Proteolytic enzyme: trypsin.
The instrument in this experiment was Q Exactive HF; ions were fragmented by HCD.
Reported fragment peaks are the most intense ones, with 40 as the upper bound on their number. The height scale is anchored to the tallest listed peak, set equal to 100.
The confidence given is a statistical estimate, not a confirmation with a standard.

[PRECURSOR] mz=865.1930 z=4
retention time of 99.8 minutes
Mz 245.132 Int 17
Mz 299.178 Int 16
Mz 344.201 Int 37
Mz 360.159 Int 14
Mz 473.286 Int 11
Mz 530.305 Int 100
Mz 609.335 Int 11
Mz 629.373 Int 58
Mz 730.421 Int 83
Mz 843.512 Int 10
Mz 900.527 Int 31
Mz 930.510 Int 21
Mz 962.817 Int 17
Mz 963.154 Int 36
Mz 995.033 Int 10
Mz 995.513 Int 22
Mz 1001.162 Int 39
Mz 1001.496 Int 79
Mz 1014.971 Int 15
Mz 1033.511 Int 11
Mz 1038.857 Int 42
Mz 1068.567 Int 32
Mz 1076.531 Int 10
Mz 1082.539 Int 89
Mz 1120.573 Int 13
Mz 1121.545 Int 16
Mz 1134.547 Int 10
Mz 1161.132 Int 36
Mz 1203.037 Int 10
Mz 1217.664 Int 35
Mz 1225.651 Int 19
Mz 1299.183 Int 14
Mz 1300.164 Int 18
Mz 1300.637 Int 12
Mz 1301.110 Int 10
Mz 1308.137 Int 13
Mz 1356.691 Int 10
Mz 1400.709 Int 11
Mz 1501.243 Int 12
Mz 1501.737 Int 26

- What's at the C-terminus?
  Arginine, i.e. R.

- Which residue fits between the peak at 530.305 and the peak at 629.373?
  Delta = 99.068; match: valine (V) (residue mass 99.068).

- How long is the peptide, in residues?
  It contains 31 residues.

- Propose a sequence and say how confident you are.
  VIMIDSSDFEGKFEFRPLEPGYGLTVGNALR
Match probability: 99%

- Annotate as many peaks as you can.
  473.286 (y4+); 530.305 (y5+); 629.373 (y6+); 730.421 (y7+); 843.512 (y8+); 900.527 (y9+); 1217.664 (y12+); 609.335 (y12++); 930.510 (y17++); 995.033 (y18++); 1068.567 (y19++); 1161.132 (y21++); 1225.651 (y22++); 1299.183 (y23++); 1356.691 (y24++); 962.817 (y26+++); 1501.243 (y27++); 1001.162 (y27+++); 1038.857 (y28+++); 1082.539 (y29+++); 344.201 (b3+); 1308.137 (b23++); 245.132 (IM internal); 360.159 (MID internal); 963.154 (y26+++ isotope); 1001.496 (y27+++ isotope); 1501.737 (y27++ isotope)